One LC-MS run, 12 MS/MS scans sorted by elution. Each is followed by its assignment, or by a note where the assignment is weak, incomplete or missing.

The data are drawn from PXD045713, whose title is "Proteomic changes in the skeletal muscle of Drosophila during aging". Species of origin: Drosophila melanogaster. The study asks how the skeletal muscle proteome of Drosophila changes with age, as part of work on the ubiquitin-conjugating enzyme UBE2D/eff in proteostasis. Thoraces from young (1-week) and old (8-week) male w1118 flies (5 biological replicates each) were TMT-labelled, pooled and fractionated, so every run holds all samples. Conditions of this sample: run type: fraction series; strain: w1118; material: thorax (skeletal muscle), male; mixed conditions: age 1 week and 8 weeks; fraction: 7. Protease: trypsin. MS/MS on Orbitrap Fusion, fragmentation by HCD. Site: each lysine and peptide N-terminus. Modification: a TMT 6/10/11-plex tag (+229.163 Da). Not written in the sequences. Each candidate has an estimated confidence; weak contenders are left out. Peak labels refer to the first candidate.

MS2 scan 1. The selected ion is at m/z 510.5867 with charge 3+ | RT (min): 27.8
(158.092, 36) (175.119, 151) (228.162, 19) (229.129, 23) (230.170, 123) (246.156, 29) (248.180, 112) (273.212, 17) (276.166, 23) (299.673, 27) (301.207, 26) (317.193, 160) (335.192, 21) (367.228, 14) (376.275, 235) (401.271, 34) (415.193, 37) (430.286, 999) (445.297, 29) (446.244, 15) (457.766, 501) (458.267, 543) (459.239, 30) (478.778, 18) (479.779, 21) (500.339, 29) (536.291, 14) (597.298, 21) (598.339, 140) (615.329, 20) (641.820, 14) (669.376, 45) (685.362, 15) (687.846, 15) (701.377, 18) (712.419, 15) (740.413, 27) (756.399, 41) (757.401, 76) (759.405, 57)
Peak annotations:
| m/z | ion |
|---|---|
| 175.119 | y1 |
| 230.170 | tag ion |
| 415.193 | y8++ |
| 158.092 | y1-NH3 |
| 276.166 | y2 |
| 701.377 | b6 |
Putative peptide: GASQAGHGGMGNTR (prob. 60%)

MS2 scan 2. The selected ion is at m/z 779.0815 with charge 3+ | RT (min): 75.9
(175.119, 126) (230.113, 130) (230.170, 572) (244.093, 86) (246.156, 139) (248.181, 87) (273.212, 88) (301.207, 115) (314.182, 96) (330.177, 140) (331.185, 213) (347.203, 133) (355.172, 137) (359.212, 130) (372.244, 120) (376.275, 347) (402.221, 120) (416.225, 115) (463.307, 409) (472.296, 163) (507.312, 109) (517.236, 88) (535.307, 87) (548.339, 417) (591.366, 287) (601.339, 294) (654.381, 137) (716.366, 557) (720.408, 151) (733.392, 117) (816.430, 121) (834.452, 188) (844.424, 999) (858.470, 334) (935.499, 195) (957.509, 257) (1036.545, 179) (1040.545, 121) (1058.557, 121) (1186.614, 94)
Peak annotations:
| m/z | ion |
|---|---|
| 844.424 | b5 |
| 230.170 | tag ion |
| 716.366 | b4 |
| 463.307 | y2 |
| 376.275 | y1 |
| 601.339 | b3 |
| 591.366 | y3 |
| 957.509 | b6 |
| 935.499 | y6 |
| 834.452 | y5 |
| 1036.545 | y7 |
| 472.296 | b2 |
| 720.408 | y4 |
| 359.212 | b1 |
| 230.113 | internal TQ |
| 816.430 | a5 |
| 1040.545 | b7-H2O |
| 1058.557 | b7 |
| 1186.614 | b8 |
| 244.093 | internal DQ |
Putative peptide: ELEDQITQLTTNEQSK (prob. 99%)
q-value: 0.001

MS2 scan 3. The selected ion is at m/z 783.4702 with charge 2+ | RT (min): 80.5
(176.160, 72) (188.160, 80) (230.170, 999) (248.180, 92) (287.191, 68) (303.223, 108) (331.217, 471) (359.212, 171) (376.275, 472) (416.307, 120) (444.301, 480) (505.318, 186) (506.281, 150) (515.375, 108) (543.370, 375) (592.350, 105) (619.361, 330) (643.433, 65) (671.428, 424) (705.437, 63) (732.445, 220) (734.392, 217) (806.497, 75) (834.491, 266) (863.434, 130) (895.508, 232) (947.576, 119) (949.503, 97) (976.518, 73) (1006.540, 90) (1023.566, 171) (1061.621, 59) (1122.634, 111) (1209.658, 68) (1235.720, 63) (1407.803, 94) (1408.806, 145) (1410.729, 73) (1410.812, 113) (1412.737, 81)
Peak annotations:
| m/z | ion |
|---|---|
| 230.170 | tag ion |
| 444.301 | b2 |
| 376.275 | y1 |
| 331.217 | b1 |
| 671.428 | b4 |
| 543.370 | b3 |
| 619.361 | y3 |
| 834.491 | b5 |
| 895.508 | y5 |
| 732.445 | y4 |
| 505.318 | y2 |
| 1023.566 | y6 |
| 416.307 | a2 |
| 947.576 | b6 |
| 1122.634 | y7 |
| 515.375 | a3 |
| 303.223 | a1 |
| 1006.540 | y6-NH3 |
| 806.497 | a5 |
| 643.433 | a4 |
| 1235.720 | y8 |
| 1061.621 | b7 |
Putative peptide: TLVQYLNEK (prob. 99%)
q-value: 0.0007
Likely interfering peptide: EFIDELSEK [z=2] - b2 506.281, y3 592.350, y4 705.437, b4 734.392, b5 863.434, y6 949.503, b6 976.518, y8 1209.658

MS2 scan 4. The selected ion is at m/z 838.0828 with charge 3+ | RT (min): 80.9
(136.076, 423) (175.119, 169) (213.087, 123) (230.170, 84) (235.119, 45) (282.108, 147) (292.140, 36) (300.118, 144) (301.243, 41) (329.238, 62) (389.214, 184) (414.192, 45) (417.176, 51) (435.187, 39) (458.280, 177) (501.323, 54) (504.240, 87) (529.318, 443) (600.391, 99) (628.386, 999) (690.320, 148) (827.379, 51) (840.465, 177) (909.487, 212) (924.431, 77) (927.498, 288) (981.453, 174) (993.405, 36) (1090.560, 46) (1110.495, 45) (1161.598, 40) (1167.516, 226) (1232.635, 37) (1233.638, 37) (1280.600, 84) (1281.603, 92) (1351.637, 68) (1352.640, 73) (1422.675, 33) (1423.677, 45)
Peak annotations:
| m/z | ion |
|---|---|
| 628.386 | b4 |
| 529.318 | b3 |
| 136.076 | immonium Y |
| 927.498 | b7 |
| 1167.516 | y10 |
| 909.487 | b7-H2O |
| 389.214 | y3 |
| 458.280 | b2 |
| 840.465 | b6 |
| 981.453 | y8 |
| 175.119 | y1 |
| 690.320 | y5 |
| 282.108 | internal PDS-H2O |
| 300.118 | internal PDS |
| 213.087 | internal PD |
| 600.391 | a4 |
| 1281.603 | y11 iso1 |
| 504.240 | y4 |
| 1280.600 | y11 |
| 230.170 | tag ion |
| 924.431 | y7 |
| 1352.640 | y12 iso1 |
| 1351.637 | y12 |
| 329.238 | b1 |
| 501.323 | a3 |
| 827.379 | y6 |
| 1090.560 | b8 |
| 235.119 | internal PH |
| 1110.495 | y9 |
| 1423.677 | y13 iso1 |
| 414.192 | y6++ |
| 301.243 | a1 |
| 1161.598 | b9 |
| 1233.638 | b10 iso1 |
| 1232.635 | b10 |
| 292.140 | internal GPH |
| 1422.675 | y13 |
Putative peptide: VEAVPDSYAALGEGPHWDVDR (prob. 99%)
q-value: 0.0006

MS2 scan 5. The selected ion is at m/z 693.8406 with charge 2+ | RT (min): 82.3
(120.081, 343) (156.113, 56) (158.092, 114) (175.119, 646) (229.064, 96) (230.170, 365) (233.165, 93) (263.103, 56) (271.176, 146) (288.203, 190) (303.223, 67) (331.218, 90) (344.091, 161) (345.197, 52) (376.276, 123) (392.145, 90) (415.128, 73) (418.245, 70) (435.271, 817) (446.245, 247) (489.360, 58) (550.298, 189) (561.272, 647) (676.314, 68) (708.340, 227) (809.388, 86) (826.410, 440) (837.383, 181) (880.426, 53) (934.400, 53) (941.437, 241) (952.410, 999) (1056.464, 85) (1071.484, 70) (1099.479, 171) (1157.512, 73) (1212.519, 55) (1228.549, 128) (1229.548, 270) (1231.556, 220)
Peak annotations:
| m/z | ion |
|---|---|
| 952.410 | b6 |
| 435.271 | y3 |
| 561.272 | b3 |
| 175.119 | y1 |
| 826.410 | y6 |
| 230.170 | tag ion |
| 120.081 | immonium F |
| 446.245 | b2 |
| 941.437 | y7 |
| 708.340 | b4 |
| 288.203 | y2 |
| 550.298 | y4 |
| 837.383 | b5 |
| 1099.479 | b7 |
| 271.176 | y2-NH3 |
| 158.092 | y1-NH3 |
| 392.145 | internal DFE |
| 331.218 | b1 |
| 809.388 | y6-NH3 |
| 1056.464 | y8 |
| 1071.484 | a7 |
| 303.223 | a1 |
| 263.103 | internal DF |
| 934.400 | b6-H2O |
Putative peptide: TDDFEDFLR (prob. 99%)
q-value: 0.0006

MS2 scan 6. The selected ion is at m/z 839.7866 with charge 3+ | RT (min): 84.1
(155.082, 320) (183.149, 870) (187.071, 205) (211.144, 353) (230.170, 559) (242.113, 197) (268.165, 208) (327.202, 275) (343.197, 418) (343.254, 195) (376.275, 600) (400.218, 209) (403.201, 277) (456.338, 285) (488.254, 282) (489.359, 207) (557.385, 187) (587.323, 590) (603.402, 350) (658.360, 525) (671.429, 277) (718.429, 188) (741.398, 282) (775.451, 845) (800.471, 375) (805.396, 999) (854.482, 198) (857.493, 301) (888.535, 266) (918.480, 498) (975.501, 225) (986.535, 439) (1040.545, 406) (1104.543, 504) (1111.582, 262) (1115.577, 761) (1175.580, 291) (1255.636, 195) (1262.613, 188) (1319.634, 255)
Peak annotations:
| m/z | ion |
|---|---|
| 775.451 | y5 |
| 1115.577 | b8 |
| 376.275 | y1 |
| 230.170 | tag ion |
| 986.535 | b7 |
| 800.471 | b5 |
| 603.402 | y3 |
| 857.493 | b6 |
| 456.338 | b2 |
| 671.429 | b4 |
| 888.535 | y6 |
| 489.359 | y2 |
| 343.254 | b1 |
| 718.429 | y4 |
| 557.385 | b3 |
Putative peptide: IITNEGEEINSAEIGDNLK (prob. 99%)
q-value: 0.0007

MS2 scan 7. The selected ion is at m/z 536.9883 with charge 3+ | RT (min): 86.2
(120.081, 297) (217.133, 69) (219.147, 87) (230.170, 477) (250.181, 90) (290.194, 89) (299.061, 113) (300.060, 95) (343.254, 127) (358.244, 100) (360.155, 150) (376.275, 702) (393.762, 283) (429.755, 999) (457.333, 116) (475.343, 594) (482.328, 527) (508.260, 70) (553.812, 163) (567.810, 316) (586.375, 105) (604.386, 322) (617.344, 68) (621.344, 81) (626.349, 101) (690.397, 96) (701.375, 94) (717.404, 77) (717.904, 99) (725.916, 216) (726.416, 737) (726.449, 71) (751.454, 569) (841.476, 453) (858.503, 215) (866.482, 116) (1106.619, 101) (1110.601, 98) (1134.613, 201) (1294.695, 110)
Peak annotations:
| m/z | ion |
|---|---|
| 429.755 | b5++ |
| 376.275 | y1 |
| 475.343 | y2 |
| 751.454 | y4 |
| 482.328 | b2-NH3 |
| 230.170 | tag ion |
| 841.476 | b5-NH3 |
| 604.386 | y3 |
| 567.810 | b7++ |
| 120.081 | immonium F |
| 858.503 | b5 |
| 1134.613 | b7 |
| 360.155 | internal PFD |
| 343.254 | b1 |
| 457.333 | y2-H2O |
| 866.482 | y5 |
| 586.375 | y3-H2O |
| 1106.619 | a7 |
| 1110.601 | y7 |
| 250.181 | b2++ |
| 290.194 | b3-NH3++ |
| 726.449 | b4-NH3 |
| 617.344 | b8++ |
Putative peptide: LRPFDFEVK (prob. 99%)
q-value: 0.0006

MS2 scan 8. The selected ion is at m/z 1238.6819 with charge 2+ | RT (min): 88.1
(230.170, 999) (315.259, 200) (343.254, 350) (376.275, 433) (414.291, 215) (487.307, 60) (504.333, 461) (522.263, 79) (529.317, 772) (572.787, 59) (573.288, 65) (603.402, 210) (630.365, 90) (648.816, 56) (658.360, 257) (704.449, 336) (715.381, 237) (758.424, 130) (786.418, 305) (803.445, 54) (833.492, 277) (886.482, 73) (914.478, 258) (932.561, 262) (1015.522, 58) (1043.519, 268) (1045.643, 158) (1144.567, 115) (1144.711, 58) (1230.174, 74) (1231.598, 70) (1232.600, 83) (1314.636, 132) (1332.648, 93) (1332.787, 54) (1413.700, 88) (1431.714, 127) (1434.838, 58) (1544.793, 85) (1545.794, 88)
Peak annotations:
| m/z | ion |
|---|---|
| 230.170 | tag ion |
| 529.317 | b3 |
| 504.333 | y2 |
| 376.275 | y1 |
| 343.254 | b1 |
| 704.449 | y4 |
| 786.418 | b6 |
| 833.492 | y5 |
| 1043.519 | b8 |
| 932.561 | y6 |
| 914.478 | b7 |
| 658.360 | b4 |
| 715.381 | b5 |
| 414.291 | b2 |
| 603.402 | y3 |
| 315.259 | a1 |
| 1045.643 | y7 |
| 1314.636 | b11-H2O |
| 758.424 | a6 |
| 1431.714 | b12 |
| 1144.567 | b9 |
| 1332.648 | b11 |
| 630.365 | a4 |
| 1413.700 | b12-H2O |
| 1545.794 | b13 iso1 |
| 1544.793 | b13 |
| 1232.600 | b10 iso1 |
| 1230.174 | prec-NH3++ |
| 886.482 | a7 |
| 1231.598 | b10 |
| 487.307 | y2-NH3 |
| 1144.711 | y8 |
| 1015.522 | a8 |
| 1332.787 | y10 |
Putative peptide: LADEGAQETSTVIVETVQK (prob. 99%)
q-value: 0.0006

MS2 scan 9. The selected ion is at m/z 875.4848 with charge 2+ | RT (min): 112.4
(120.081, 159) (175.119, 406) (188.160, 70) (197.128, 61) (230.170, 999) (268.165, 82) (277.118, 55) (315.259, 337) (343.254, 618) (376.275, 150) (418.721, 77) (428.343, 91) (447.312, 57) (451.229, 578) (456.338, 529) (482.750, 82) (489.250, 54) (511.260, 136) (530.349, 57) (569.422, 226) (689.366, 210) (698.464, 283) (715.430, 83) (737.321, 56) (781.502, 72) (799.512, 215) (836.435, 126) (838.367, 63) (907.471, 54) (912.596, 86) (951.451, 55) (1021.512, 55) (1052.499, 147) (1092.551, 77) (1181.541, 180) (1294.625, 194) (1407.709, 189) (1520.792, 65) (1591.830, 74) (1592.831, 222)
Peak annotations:
| m/z | ion |
|---|---|
| 230.170 | tag ion |
| 343.254 | b1 |
| 451.229 | y3 |
| 456.338 | b2 |
| 175.119 | y1 |
| 315.259 | a1 |
| 698.464 | b4 |
| 569.422 | b3 |
| 799.512 | b5 |
| 1294.625 | y11 |
| 1407.709 | y12 |
| 1181.541 | y10 |
| 120.081 | immonium F |
| 1052.499 | y9 |
| 428.343 | a2 |
| 912.596 | b6 |
| 781.502 | b5-H2O |
| 838.367 | y7 |
| 737.321 | y6 |
| 951.451 | y8 |
| 277.118 | internal FE |
Putative peptide: LLIETLTNGDFER (prob. 99%)
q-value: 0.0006

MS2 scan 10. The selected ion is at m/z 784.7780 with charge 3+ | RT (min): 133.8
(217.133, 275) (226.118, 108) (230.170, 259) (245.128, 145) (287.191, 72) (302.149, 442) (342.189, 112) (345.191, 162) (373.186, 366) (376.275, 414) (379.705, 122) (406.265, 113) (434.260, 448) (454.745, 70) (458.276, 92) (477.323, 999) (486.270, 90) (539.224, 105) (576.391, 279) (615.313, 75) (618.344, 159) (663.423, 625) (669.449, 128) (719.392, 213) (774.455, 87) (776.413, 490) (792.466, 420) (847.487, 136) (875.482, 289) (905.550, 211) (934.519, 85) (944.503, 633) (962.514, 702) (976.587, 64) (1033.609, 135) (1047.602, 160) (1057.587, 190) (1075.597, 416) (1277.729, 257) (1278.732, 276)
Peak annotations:
| m/z | ion |
|---|---|
| 477.323 | y2 |
| 962.514 | b8 |
| 944.503 | b8-H2O |
| 663.423 | y4 |
| 776.413 | b6 |
| 434.260 | b2 |
| 302.149 | internal PFG |
| 792.466 | y5 |
| 1075.597 | b9 |
| 376.275 | y1 |
| 373.186 | internal PFGA |
| 875.482 | b7 |
| 576.391 | y3 |
| 1278.732 | y10 iso1 |
| 217.133 | internal FP-CO |
| 230.170 | tag ion |
| 1277.729 | y10 |
| 719.392 | b5 |
| 905.550 | y6 |
| 1057.587 | b9-H2O |
| 1047.602 | a9 |
| 618.344 | b4 |
| 245.128 | internal FP |
| 847.487 | a7 |
| 1033.609 | y8 |
| 406.265 | a2 |
| 486.270 | internal PFGAL |
| 774.455 | y5-H2O |
| 934.519 | a8 |
| 615.313 | internal PFGALE |
| 287.191 | b1 |
| 976.587 | y7 |
Putative peptide: GFPSTGVSIPFGALESVTK (prob. 99%)
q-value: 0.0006

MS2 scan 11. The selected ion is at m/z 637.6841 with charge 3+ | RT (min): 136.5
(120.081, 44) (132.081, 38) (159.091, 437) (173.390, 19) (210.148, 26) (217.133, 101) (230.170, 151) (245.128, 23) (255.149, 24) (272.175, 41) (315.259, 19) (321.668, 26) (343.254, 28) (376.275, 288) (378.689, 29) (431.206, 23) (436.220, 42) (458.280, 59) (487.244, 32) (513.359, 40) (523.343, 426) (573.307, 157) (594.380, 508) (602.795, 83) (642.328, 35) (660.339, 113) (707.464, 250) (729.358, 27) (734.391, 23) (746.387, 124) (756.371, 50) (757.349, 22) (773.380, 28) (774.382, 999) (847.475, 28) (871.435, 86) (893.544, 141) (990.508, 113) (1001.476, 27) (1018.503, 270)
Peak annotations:
| m/z | ion |
|---|---|
| 774.382 | b5 |
| 594.380 | y3 |
| 159.091 | immonium W |
| 523.343 | y2 |
| 376.275 | y1 |
| 1018.503 | b7 |
| 707.464 | y4 |
| 573.307 | b3 |
| 230.170 | tag ion |
| 893.544 | y5 |
| 746.387 | a5 |
| 990.508 | a7 |
| 660.339 | b4 |
| 217.133 | internal PF-CO |
| 871.435 | b6 |
| 458.280 | b2 |
| 756.371 | b5-H2O |
| 120.081 | immonium F |
| 642.328 | b4-H2O |
| 343.254 | b1 |
| 1001.476 | b7-NH3 |
| 245.128 | internal PF |
| 431.206 | internal PFW |
| 757.349 | b5-NH3 |
| 315.259 | a1 |
Putative peptide: IDDSNPFWLAFK (prob. 99%)
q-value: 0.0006

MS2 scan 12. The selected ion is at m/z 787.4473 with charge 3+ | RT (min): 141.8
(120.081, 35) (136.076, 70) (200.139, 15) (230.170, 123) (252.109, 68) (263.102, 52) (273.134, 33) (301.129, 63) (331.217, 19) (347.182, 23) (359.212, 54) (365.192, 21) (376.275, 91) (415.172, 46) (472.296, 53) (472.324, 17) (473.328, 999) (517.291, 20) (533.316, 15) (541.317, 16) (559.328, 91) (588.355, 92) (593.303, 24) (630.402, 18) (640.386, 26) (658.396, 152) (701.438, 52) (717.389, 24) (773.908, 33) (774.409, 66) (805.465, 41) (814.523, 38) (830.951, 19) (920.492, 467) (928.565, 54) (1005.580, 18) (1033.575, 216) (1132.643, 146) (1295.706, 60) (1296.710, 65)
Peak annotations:
| m/z | ion |
|---|---|
| 473.328 | y2 |
| 920.492 | b6 |
| 1033.575 | b7 |
| 658.396 | b4 |
| 1132.643 | b8 |
| 230.170 | tag ion |
| 588.355 | y3 |
| 376.275 | y1 |
| 559.328 | b3 |
| 136.076 | immonium Y |
| 252.109 | internal HN |
| 1296.710 | b9 iso1 |
| 301.129 | internal YH |
| 1295.706 | b9 |
| 359.212 | b1 |
| 928.565 | y6 |
| 472.296 | b2 |
| 701.438 | y4 |
| 263.102 | internal FD |
| 415.172 | internal YHN |
| 805.465 | b5 |
| 814.523 | y5 |
| 120.081 | immonium F |
| 273.134 | internal YH-CO |
| 773.908 | b11++ |
| 640.386 | b4-H2O |
| 365.192 | internal HNL |
| 331.217 | a1 |
| 630.402 | a4 |
| 1005.580 | a7 |
| 541.317 | b3-H2O |
| 533.316 | y7++ |
Putative peptide: ELSVFDLVYHNLIDPK (prob. 99%)
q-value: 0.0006